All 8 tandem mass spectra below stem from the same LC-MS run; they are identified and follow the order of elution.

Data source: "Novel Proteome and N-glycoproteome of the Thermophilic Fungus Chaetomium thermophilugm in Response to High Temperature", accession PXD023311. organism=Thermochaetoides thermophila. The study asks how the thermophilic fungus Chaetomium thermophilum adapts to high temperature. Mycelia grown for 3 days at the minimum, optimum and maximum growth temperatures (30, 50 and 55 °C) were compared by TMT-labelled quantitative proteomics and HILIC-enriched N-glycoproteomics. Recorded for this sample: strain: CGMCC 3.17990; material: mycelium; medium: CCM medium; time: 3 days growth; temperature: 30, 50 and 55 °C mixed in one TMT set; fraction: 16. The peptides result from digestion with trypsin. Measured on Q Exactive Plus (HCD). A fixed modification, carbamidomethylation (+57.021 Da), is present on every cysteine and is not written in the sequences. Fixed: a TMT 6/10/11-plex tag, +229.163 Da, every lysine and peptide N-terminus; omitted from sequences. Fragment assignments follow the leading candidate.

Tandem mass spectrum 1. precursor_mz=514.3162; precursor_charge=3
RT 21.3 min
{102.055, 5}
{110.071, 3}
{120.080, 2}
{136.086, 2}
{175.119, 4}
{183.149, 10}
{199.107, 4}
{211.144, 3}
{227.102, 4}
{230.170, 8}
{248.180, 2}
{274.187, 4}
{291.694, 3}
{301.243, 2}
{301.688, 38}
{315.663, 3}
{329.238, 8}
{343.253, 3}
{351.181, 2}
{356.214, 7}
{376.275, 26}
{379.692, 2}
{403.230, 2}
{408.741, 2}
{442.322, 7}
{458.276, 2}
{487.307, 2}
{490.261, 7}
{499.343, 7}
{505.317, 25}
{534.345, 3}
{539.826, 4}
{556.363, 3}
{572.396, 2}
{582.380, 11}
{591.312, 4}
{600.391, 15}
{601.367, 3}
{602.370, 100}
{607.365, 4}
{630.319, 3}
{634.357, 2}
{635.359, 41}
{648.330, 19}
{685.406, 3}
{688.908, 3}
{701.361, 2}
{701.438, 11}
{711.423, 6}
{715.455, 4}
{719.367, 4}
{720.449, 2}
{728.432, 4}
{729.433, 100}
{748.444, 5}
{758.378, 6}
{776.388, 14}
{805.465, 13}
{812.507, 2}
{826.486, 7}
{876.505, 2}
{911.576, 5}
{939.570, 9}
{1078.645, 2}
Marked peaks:
m/z 376.275: y1 +K
m/z 505.317: y2 +E
m/z 602.370: y3 +P
m/z 301.688: y3(2+)
m/z 715.455: y4 +L
m/z 812.507: y5 +P
m/z 329.238: b1 +V
m/z 442.322: b2 +I
m/z 499.343: b3 +G
m/z 600.391: b4 +T
m/z 729.433: b5 +E
m/z 826.486: b6 +P
m/z 939.570: b7 +L
m/z 487.307: y2-18
m/z 582.380: b4-18
m/z 711.423: b5-18
m/z 301.243: a1
m/z 572.396: a4
m/z 701.438: a5
m/z 911.576: a7
m/z 183.149: int. PL-28
m/z 199.107: int. EP-28
m/z 211.144: int. PL
m/z 227.102: int. EP
m/z 102.055: immonium E
m/z 230.170: cleaved tag
ID: VIGTEPLPEK
Confidence: firm
Alternative assignments: none
PTMs: only the fixed ones
Elemental formula: C65[13C]8H123N13[15N]2O20
Precursor mass error: -0.7 ppm
Neutral mass: 1539.927 Da

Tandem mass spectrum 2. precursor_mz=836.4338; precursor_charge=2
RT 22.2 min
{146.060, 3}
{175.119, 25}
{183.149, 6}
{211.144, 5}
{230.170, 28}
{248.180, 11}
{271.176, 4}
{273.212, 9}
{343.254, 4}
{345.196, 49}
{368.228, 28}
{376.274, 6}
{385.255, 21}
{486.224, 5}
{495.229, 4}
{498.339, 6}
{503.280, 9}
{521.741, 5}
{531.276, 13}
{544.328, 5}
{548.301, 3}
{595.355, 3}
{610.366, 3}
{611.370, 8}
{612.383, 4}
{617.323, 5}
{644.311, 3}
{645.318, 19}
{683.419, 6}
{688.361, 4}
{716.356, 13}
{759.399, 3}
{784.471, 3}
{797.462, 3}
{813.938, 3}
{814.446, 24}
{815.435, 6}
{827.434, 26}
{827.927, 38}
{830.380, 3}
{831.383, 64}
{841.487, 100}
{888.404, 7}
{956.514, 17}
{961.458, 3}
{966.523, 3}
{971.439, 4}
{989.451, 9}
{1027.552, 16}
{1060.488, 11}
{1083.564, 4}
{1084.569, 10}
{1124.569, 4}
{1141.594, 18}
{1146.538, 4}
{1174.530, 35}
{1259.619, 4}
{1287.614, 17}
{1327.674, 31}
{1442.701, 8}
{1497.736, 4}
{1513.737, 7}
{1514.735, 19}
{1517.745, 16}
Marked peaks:
m/z 175.119: y1 +R
m/z 385.255: y3 +PL
m/z 498.339: y4 +I
m/z 612.383: y5 +N
m/z 683.419: y6 +A
m/z 784.471: y7 +T
m/z 841.487: y8 +G
m/z 956.514: y9 +D
m/z 1027.552: y10 +A
m/z 1141.594: y11 +N
m/z 1327.674: y12 +W
m/z 345.196: b1 +D
m/z 531.276: b2 +W
m/z 645.318: b3 +N
m/z 716.356: b4 +A
m/z 831.383: b5 +D
m/z 888.404: b6 +G
m/z 989.451: b7 +T
m/z 1060.488: b8 +A
m/z 1174.530: b9 +N
m/z 1287.614: b10 +I
m/z 271.176: y2-17
m/z 368.228: y3-17
m/z 595.355: y5-17
m/z 1124.569: y11-17
m/z 971.439: b7-18
m/z 503.280: a2
m/z 617.323: a3
m/z 688.361: a4
m/z 961.458: a7
m/z 1146.538: a9
m/z 1259.619: a10
m/z 827.434: precursor-18(2+)
m/z 827.927: precursor-17(2+)
m/z 183.149: int. IP-28
m/z 211.144: int. IP
m/z 230.170: cleaved tag
ID: DWNADGTANIPLR
Confidence: firm
Alternative assignments: none
PTMs: only the fixed ones
Elemental formula: C70[13C]4H115N20[15N]O23
Precursor mass error: -2.9 ppm
Neutral mass: 1670.853 Da

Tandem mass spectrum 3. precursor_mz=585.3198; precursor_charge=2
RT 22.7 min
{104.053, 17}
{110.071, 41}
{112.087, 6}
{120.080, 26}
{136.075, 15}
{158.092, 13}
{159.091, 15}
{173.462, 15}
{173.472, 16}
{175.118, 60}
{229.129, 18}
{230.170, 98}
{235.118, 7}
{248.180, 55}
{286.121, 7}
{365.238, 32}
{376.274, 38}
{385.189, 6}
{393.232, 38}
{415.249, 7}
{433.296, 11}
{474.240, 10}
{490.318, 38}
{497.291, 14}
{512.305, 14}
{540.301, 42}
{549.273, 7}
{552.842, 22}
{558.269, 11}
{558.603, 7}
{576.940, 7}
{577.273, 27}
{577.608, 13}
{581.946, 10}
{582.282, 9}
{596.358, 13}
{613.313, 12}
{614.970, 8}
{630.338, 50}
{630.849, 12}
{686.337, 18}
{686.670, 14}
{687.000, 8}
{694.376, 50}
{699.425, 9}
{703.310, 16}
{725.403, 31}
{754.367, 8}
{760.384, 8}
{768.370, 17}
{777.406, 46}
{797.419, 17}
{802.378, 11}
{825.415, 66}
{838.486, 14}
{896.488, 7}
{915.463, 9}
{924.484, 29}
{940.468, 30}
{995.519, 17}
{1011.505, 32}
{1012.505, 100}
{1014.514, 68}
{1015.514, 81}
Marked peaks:
m/z 175.118: y1 +R
m/z 630.338: y6
m/z 777.406: y7 +F
m/z 393.232: b1 +Y
m/z 540.301: b2 +F
m/z 694.376: b4 +PG
m/z 825.415: b5 +M
m/z 924.484: b6 +V
m/z 995.519: b7 +A
m/z 158.092: y1-17
m/z 229.129: y2-17
m/z 613.313: y6-17
m/z 760.384: y7-17
m/z 365.238: a1
m/z 512.305: a2
m/z 797.419: a5
m/z 896.488: a6
m/z 286.121: int. PGM
m/z 385.189: int. PGMV
m/z 104.053: immonium M
m/z 112.087: immonium R-17
m/z 120.080: immonium F
m/z 136.075: immonium Y
m/z 230.170: cleaved tag
ID: YFPGMVAR
Confidence: firm
Alternative assignments: none
PTMs: only the fixed ones
Elemental formula: C52[13C]4H85N12[15N]O12S
Precursor mass error: -1.3 ppm
Neutral mass: 1168.625 Da

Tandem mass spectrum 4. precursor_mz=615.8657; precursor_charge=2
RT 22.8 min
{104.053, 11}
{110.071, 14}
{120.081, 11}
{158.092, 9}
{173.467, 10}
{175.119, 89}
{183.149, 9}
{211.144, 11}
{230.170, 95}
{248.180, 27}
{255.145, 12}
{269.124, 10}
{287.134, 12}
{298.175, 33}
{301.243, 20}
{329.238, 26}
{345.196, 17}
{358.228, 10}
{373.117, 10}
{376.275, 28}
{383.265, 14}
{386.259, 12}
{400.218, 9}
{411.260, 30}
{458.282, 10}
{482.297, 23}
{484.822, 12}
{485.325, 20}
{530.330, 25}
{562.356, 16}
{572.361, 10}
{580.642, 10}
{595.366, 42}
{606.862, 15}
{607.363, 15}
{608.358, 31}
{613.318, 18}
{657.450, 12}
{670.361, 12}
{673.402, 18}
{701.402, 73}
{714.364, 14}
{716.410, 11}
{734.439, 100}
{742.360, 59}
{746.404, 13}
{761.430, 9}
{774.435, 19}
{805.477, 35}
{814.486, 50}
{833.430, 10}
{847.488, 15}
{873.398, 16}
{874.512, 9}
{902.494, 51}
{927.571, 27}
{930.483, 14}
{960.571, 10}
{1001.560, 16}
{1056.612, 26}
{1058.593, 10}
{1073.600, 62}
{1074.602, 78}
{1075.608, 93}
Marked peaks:
m/z 175.119: y1 +R
m/z 530.330: y4 +ILE
m/z 746.404: y6 +SE
m/z 902.494: y8 +GV
m/z 329.238: b1 +V
m/z 386.259: b2 +G
m/z 485.325: b3 +V
m/z 572.361: b4 +S
m/z 701.402: b5 +E
m/z 814.486: b6 +I
m/z 927.571: b7 +L
m/z 1056.612: b8 +E
m/z 158.092: y1-17
m/z 287.134: y2-17
m/z 400.218: y3-17
m/z 301.243: a1
m/z 606.862: precursor-18(2+)
m/z 230.170: cleaved tag
m/z 607.363: precursor-18(2+)+i
ID: VGVSEILER
Confidence: firm
Alternative assignments: none
PTMs: only the fixed ones
Elemental formula: C51[13C]4H96N13[15N]O17
Precursor mass error: -1.1 ppm
Neutral mass: 1229.717 Da

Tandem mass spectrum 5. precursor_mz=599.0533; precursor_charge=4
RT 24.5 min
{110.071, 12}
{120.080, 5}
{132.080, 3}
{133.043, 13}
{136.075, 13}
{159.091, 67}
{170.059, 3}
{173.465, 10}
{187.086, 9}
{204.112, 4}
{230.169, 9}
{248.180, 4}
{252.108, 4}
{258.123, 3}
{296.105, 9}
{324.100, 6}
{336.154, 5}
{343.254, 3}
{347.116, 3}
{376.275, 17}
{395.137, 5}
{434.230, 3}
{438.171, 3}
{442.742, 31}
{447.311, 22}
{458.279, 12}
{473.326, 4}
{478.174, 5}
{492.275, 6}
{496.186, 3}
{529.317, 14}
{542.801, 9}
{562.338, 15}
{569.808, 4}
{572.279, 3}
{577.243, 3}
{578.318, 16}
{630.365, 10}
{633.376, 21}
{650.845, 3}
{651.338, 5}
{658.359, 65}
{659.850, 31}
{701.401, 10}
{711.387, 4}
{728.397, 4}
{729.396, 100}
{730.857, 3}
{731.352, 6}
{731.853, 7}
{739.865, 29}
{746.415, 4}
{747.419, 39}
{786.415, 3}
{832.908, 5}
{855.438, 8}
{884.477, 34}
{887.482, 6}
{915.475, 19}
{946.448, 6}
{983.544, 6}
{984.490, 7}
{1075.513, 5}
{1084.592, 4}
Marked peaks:
m/z 376.275: y1 +K
m/z 447.311: y2 +A
m/z 562.338: y3 +D
m/z 633.376: y4 +A
m/z 747.419: y5 +N
m/z 884.477: y6 +H
m/z 442.742: y6(2+)
m/z 983.544: y7 +V
m/z 492.275: y7(2+)
m/z 1084.592: y8 +T
m/z 542.801: y8(2+)
m/z 578.318: y9(2+) +A
m/z 659.850: y10(2+) +Y
m/z 739.865: y11(2+) +C
m/z 832.908: y12(2+) +W
m/z 343.254: b1 +L
m/z 458.279: b2 +D
m/z 529.317: b3 +A
m/z 658.359: b4 +E
m/z 729.396: b5 +A
m/z 915.475: b6 +W
m/z 1075.513: b7 +C
m/z 434.230: y6-17(2+)
m/z 569.808: y9-17(2+)
m/z 650.845: y10-18(2+)
m/z 651.338: y10-17(2+)
m/z 730.857: y11-18(2+)
m/z 731.352: y11-17(2+)
m/z 711.387: b5-18
m/z 630.365: a4
m/z 701.401: a5
m/z 887.482: a6
m/z 252.108: int. HN
m/z 258.123: int. AW
m/z 296.105: int. CY-28
m/z 324.100: int. CY
m/z 336.154: int. YAT
m/z 347.116: int. WC
m/z 395.137: int. CYA
m/z 438.171: int. HNAD
m/z 496.186: int. CYAT
m/z 110.071: immonium H
m/z 133.043: immonium C(cam)
m/z 136.075: immonium Y
m/z 159.091: immonium W
m/z 230.169: cleaved tag
m/z 731.853: y11-17(2+)+i
ID: LDAEAWCYATVHNADAK
Confidence: firm
Alternative assignments: none
PTMs: only the fixed ones
Elemental formula: C100[13C]8H163N25[15N]2O32S
Precursor mass error: -1.9 ppm
Neutral mass: 2392.184 Da

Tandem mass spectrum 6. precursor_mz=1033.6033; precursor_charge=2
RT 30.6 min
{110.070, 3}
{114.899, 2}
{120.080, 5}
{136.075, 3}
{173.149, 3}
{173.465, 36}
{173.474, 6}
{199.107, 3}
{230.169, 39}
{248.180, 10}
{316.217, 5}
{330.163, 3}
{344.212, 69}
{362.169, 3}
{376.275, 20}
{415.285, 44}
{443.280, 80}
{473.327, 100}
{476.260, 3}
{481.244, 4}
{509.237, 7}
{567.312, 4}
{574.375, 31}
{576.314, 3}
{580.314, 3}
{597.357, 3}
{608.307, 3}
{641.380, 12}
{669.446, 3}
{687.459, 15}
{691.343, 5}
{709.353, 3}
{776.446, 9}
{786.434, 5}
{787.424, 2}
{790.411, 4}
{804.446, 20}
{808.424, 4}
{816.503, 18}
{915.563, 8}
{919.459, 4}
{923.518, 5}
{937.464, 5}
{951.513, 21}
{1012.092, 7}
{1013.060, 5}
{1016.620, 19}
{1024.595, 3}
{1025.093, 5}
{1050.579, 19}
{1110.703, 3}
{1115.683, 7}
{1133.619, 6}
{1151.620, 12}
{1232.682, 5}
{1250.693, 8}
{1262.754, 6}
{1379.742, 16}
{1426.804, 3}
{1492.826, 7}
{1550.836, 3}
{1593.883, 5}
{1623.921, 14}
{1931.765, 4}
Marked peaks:
m/z 376.275: y1 +K
m/z 473.327: y2 +P
m/z 574.375: y3 +T
m/z 687.459: y4 +I
m/z 816.503: y5 +E
m/z 915.563: y6 +V
m/z 1016.620: y7 +T
m/z 1115.683: y8 +V
m/z 1262.754: y9 +F
m/z 1623.921: y12 +PTY
m/z 344.212: b1 +N
m/z 443.280: b2 +V
m/z 641.380: b4 +PT
m/z 804.446: b5 +Y
m/z 951.513: b6 +F
m/z 1050.579: b7 +V
m/z 1151.620: b8 +T
m/z 1250.693: b9 +V
m/z 1379.742: b10 +E
m/z 1492.826: b11 +I
m/z 1593.883: b12 +T
m/z 669.446: y4-18
m/z 786.434: b5-18
m/z 787.424: b5-17
m/z 1133.619: b8-18
m/z 1232.682: b9-18
m/z 316.217: a1
m/z 415.285: a2
m/z 776.446: a5
m/z 923.518: a6
m/z 1024.595: precursor-18(2+)
m/z 1025.093: precursor-17(2+)
m/z 199.107: int. PT
m/z 330.163: int. TVE
m/z 362.169: int. PTY
m/z 509.237: int. PTYF
m/z 608.307: int. PTYFV
m/z 709.353: int. PTYFVT
m/z 120.080: immonium F
m/z 136.075: immonium Y
m/z 230.169: cleaved tag
ID: NVPTYFVTVEITPK
Confidence: firm
Alternative assignments: none
PTMs: only the fixed ones
Elemental formula: C92[13C]8H158N18[15N]2O26
Precursor mass error: +2.7 ppm
Neutral mass: 2065.192 Da

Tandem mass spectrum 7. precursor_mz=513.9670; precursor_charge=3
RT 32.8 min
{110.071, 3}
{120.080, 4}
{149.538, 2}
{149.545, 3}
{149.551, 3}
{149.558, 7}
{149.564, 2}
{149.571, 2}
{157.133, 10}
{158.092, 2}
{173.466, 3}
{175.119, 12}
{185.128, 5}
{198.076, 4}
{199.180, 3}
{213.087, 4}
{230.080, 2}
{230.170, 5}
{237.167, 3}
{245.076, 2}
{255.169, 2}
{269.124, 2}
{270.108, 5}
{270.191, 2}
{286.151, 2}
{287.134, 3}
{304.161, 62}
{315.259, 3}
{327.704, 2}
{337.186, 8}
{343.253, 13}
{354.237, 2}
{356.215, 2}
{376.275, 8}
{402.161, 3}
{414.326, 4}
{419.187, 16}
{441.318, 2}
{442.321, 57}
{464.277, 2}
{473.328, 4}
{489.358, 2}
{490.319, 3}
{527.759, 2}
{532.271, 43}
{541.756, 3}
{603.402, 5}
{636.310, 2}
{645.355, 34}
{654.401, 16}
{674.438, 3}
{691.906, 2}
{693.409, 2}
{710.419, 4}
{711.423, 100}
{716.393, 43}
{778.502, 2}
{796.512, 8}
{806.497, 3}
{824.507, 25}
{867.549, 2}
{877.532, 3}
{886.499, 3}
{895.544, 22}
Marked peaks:
m/z 175.119: y1 +R
m/z 304.161: y2 +E
m/z 419.187: y3 +D
m/z 532.271: y4 +L
m/z 645.355: y5 +I
m/z 716.393: y6 +A
m/z 886.499: y8 +GL
m/z 343.253: b1 +L
m/z 442.321: b2 +V
m/z 654.401: b4 +PD
m/z 711.423: b5 +G
m/z 824.507: b6 +L
m/z 895.544: b7 +A
m/z 158.092: y1-17
m/z 286.151: y2-18
m/z 287.134: y2-17
m/z 402.161: y3-17
m/z 693.409: b5-18
m/z 806.497: b6-18
m/z 877.532: b7-18
m/z 315.259: a1
m/z 414.326: a2
m/z 796.512: a6
m/z 867.549: a7
m/z 157.133: int. LA-28
m/z 185.128: int. LA
m/z 213.087: int. PD
m/z 245.076: int. DE
m/z 270.108: int. PDG
m/z 230.170: cleaved tag
ID: LVPDGLAILDER
Confidence: firm
Alternative assignments: none
PTMs: only the fixed ones
Elemental formula: C66[13C]4H119N16[15N]O21
Precursor mass error: -5.1 ppm
Neutral mass: 1538.879 Da

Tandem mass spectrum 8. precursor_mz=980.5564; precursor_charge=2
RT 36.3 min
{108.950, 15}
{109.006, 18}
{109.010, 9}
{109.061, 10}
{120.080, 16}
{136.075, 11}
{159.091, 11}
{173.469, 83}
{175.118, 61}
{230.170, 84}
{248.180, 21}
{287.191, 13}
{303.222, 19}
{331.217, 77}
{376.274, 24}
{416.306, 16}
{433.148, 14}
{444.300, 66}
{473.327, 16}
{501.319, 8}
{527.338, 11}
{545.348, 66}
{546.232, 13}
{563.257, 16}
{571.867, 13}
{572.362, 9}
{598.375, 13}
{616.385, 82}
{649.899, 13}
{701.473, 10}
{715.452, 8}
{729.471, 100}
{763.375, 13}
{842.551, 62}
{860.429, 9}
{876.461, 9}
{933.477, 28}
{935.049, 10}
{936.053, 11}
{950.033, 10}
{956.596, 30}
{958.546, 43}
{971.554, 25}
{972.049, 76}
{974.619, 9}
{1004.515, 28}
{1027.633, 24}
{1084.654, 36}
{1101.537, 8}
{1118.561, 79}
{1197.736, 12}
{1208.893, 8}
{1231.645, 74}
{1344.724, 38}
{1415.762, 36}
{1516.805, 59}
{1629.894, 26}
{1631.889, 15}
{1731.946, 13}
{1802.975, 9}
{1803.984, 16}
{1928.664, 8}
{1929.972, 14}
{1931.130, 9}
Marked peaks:
m/z 175.118: y1 +R
m/z 563.257: y4 +LCD
m/z 763.375: y6 +TV
m/z 876.461: y7 +I
m/z 933.477: y8 +G
m/z 1004.515: y9 +A
m/z 1118.561: y10 +N
m/z 1231.645: y11 +L
m/z 1344.724: y12 +L
m/z 1415.762: y13 +A
m/z 1516.805: y14 +T
m/z 1629.894: y15 +I
m/z 331.217: b1 +T
m/z 444.300: b2 +I
m/z 545.348: b3 +T
m/z 616.385: b4 +A
m/z 729.471: b5 +L
m/z 842.551: b6 +L
m/z 956.596: b7 +N
m/z 1027.633: b8 +A
m/z 1084.654: b9 +G
m/z 1197.736: b10 +I
m/z 433.148: y3-17
m/z 546.232: y4-17
m/z 1101.537: y10-17
m/z 527.338: b3-18
m/z 598.375: b4-18
m/z 303.222: a1
m/z 416.306: a2
m/z 701.473: a5
m/z 971.554: precursor-18(2+)
m/z 972.049: precursor-17(2+)
m/z 230.170: cleaved tag
ID: TITALLNAGITVLCDR
Confidence: firm
Alternative assignments: none
PTMs: only the fixed ones
Elemental formula: C82[13C]4H151N22[15N]O26S
Precursor mass error: -2.2 ppm
Neutral mass: 1959.098 Da